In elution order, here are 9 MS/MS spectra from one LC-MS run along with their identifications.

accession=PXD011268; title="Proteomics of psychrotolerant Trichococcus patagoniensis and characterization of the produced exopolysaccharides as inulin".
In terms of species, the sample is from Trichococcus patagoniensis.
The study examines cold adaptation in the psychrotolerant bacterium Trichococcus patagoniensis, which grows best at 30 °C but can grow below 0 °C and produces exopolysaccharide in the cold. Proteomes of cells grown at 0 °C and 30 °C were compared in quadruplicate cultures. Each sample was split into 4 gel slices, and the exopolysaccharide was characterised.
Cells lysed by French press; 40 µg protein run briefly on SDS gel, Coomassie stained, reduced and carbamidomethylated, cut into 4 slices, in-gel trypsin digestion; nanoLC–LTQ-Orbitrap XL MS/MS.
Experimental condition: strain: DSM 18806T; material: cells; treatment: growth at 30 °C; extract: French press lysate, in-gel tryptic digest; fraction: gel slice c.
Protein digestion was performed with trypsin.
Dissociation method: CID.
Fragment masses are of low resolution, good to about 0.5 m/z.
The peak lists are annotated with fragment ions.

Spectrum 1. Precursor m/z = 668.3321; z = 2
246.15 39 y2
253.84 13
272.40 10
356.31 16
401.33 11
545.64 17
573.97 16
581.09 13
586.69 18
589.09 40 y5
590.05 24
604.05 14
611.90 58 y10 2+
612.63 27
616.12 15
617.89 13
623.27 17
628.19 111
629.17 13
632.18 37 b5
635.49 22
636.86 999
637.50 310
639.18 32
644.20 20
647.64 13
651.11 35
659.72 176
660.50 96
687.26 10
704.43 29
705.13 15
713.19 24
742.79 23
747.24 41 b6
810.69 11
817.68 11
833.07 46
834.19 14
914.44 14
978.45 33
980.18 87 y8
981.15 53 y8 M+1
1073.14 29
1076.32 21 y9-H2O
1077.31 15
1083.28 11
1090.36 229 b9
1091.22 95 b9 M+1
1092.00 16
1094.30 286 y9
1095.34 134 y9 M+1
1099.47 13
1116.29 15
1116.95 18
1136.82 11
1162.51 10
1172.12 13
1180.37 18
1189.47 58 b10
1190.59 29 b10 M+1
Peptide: IKNFEDNNDVK - very strong
Modifications: none
Calculated monoisotopic mass: 1334.6466 Da
Precursor error: +2.2 ppm
Share of listed intensity explained: 33%
Protein: Uncharacterized protein (AIM24 family) (C8U37_11827, A0A2T5IEH8)

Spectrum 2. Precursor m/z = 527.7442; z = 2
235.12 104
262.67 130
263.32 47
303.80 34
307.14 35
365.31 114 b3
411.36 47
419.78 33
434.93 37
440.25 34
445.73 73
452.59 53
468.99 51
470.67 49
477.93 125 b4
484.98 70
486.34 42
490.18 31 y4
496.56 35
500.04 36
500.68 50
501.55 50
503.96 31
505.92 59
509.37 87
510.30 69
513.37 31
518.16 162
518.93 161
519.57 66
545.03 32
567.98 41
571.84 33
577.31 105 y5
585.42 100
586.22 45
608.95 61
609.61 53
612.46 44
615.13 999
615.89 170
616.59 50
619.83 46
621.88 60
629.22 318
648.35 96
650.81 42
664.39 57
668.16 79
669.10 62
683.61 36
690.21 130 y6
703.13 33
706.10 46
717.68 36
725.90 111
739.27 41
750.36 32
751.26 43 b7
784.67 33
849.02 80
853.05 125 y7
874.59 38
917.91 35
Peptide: NSYLSADER - strong
Modifications: none
Calculated monoisotopic mass: 1053.4727 Da
Precursor error: +1.1 ppm
Share of listed intensity explained: 13%
Protein: Pantothenate synthetase (panC, A0A2T5IRB6)

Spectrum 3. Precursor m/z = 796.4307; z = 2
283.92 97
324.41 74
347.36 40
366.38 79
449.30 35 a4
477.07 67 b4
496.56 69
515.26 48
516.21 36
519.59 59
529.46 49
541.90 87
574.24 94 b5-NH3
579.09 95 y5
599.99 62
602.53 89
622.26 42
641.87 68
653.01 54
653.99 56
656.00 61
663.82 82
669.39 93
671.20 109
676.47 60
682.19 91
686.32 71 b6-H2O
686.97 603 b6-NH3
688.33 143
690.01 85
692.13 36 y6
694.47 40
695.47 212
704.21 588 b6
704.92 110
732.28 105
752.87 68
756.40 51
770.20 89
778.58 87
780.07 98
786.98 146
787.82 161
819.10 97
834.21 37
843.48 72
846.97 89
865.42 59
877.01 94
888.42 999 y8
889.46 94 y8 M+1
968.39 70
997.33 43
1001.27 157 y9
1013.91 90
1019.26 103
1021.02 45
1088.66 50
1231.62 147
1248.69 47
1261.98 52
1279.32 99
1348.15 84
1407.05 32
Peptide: ANQYNIPVISFTPK - strong
Modifications: none
Calculated monoisotopic mass: 1590.8406 Da
Precursor error: +3.9 ppm
Share of listed intensity explained: 40%
Protein: Phosphoribosylglycinamide formyltransferase (purN, A0A2T5IIH3)

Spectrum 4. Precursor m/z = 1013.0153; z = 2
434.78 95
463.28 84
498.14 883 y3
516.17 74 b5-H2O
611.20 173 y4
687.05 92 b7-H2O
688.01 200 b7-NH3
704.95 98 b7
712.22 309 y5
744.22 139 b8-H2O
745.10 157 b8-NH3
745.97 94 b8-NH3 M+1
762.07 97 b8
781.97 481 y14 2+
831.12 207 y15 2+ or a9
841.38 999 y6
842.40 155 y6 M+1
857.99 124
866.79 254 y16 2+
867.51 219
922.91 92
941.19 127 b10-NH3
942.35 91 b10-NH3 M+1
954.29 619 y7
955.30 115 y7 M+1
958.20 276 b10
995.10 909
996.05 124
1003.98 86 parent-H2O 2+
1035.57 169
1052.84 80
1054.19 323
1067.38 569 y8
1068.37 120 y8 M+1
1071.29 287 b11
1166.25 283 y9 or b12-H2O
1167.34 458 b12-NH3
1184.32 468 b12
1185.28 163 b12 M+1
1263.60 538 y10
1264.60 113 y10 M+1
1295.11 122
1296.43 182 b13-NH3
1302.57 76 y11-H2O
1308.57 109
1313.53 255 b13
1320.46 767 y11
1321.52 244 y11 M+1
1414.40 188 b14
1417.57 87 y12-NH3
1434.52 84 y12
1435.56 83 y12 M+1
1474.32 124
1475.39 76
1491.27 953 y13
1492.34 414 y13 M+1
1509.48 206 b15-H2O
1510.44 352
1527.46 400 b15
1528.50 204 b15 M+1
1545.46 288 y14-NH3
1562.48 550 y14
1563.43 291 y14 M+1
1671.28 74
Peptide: EYAVAGNGPVLIETIC[Carbamidomethyl]YR - very strong
Modifications: carbamidomethylation on C16
Calculated monoisotopic mass: 2024.0037 Da
Precursor error: +6.1 ppm
Share of listed intensity explained: 82%
Protein: Pyruvate dehydrogenase E1 component subunit alpha (C8U37_101217, A0A2T5IRE5)

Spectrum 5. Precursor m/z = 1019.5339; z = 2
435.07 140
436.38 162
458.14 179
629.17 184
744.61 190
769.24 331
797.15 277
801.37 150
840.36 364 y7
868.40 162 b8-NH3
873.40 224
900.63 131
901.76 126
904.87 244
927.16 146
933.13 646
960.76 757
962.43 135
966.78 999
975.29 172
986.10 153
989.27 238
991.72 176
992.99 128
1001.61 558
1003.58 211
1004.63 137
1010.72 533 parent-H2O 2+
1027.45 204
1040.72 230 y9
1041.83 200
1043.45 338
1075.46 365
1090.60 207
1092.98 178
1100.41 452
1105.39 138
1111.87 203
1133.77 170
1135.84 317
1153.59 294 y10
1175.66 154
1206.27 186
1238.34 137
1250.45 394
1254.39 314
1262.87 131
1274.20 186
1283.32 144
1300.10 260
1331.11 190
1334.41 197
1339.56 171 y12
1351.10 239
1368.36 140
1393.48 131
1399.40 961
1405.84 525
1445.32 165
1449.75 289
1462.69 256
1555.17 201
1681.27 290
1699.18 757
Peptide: QTKIDIDALLSSTNTDFR - strong
Modifications: none
Calculated monoisotopic mass: 2037.0378 Da
Precursor error: +7.6 ppm
Share of listed intensity explained: 10%
Protein: Pyruvate dehydrogenase E1 component subunit alpha (C8U37_101217, A0A2T5IRE5)

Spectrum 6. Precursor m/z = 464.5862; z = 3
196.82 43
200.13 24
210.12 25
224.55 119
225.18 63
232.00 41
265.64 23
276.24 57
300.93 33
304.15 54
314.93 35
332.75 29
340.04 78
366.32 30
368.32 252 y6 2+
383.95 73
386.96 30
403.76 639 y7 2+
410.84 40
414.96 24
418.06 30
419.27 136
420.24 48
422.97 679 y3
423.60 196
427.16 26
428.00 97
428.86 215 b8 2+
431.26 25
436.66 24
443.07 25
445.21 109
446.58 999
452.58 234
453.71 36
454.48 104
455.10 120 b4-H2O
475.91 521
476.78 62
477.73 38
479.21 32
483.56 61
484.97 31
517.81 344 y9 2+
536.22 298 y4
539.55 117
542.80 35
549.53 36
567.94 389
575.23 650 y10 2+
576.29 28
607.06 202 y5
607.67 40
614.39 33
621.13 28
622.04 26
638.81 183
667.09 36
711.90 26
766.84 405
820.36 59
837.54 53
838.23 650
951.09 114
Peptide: ELDDIAKALFEK - very strong
Modifications: none
Calculated monoisotopic mass: 1390.7344 Da
Precursor error: +1.7 ppm
Share of listed intensity explained: 37%
Protein: Methionine aminopeptidase (map, A0A2T5IC76)

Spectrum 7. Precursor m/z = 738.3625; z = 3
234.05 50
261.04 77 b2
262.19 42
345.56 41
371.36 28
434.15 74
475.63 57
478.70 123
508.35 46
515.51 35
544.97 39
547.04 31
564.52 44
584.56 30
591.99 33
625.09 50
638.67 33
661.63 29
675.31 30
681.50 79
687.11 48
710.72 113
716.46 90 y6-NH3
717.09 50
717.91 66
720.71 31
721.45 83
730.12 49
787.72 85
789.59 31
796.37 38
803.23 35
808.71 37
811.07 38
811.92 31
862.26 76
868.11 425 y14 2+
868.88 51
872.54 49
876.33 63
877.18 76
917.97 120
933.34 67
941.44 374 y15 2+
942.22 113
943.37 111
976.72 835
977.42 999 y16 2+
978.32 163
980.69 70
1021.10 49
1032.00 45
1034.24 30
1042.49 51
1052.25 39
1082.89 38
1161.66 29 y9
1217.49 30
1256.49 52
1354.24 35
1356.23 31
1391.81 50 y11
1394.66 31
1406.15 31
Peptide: FIAFLDDDDEWISEKLEK - strong
Modifications: none
Calculated monoisotopic mass: 2212.0576 Da
Precursor error: +3.7 ppm
Share of listed intensity explained: 34%
Protein: Glycosyltransferase involved in cell wall biosynthesis (C8U37_10238, A0A2T5IQ25)

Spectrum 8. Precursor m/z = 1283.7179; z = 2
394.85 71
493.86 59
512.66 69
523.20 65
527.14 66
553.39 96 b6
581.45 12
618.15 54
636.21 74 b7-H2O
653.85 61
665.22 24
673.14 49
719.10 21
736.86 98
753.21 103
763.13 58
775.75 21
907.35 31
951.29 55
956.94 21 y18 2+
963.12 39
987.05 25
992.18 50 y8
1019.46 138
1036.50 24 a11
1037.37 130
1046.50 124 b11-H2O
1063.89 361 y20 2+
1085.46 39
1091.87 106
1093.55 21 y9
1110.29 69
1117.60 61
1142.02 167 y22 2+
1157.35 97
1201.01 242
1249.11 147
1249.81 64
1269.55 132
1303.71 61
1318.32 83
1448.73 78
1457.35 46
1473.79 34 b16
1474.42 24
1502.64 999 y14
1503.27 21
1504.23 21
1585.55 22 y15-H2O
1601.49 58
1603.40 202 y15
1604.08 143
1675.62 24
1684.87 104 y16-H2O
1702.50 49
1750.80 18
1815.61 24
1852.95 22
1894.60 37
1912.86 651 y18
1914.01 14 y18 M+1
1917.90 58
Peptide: VAIVGITPIVTPGVGVTDLSMEELR - strong
Modifications: none
Calculated monoisotopic mass: 2565.4088 Da
Precursor error: +4.9 ppm
Share of listed intensity explained: 50%
Protein: Phosphate-binding protein (C8U37_106148, A0A2T5IMM3)

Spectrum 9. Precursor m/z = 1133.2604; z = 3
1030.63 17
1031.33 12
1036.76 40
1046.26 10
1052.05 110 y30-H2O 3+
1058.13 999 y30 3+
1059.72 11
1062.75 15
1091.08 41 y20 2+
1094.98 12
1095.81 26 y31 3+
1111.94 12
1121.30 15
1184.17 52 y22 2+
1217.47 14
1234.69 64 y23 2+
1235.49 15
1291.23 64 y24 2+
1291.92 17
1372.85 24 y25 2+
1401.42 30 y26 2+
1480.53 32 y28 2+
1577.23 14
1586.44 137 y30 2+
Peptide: ILPDGTGYLTDAGM[Oxidation]TGAYDSILGVEKEIIIQK - strong
Modifications: oxidation on M14
Calculated monoisotopic mass: 3396.7374 Da
Precursor error: +6.5 ppm
Share of listed intensity explained: 89%
Protein: Metallophosphoesterase (C8U37_10740, A0A2T5ILI5)